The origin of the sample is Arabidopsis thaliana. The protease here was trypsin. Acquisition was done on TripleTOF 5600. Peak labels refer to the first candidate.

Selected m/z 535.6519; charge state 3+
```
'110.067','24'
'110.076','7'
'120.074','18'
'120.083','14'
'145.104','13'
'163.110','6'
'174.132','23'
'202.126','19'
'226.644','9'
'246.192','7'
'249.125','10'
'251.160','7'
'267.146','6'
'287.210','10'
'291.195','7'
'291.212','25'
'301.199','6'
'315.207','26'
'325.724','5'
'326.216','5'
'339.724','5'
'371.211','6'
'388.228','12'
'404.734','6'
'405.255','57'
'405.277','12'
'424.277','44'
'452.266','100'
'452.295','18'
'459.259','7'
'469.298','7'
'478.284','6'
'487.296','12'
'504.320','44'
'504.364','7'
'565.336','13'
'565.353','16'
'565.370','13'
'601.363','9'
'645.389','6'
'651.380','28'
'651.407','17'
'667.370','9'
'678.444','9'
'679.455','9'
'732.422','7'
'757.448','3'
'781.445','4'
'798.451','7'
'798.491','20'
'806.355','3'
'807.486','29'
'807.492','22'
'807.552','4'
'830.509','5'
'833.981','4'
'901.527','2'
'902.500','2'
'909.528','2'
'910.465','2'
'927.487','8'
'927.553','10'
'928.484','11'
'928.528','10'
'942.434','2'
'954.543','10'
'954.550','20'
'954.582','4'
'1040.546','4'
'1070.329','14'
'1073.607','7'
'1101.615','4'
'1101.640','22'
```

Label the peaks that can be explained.
291.21	y1 +K[iTRAQ4plex]
405.26	y2 +N
504.32	y3 +V
651.41	y4 +F
798.45	y5 +F
927.49	y6 +E
452.27	b3 +[iTRAQ4plex]-GLH
226.64	b3(2+)
565.35	b4 +L
678.44	b5 +L
339.72	b5(2+)
807.49	b6 +E
954.55	b7 +F
1101.62	b8 +F
388.23	y2-17
487.30	y3-17
781.45	y5-17
910.47	y6-17
174.13	a1
424.28	a3
120.08	F immonium

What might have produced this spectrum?
[iTRAQ4plex]-GLHLLEFFVNK[iTRAQ4plex] - firm, 99%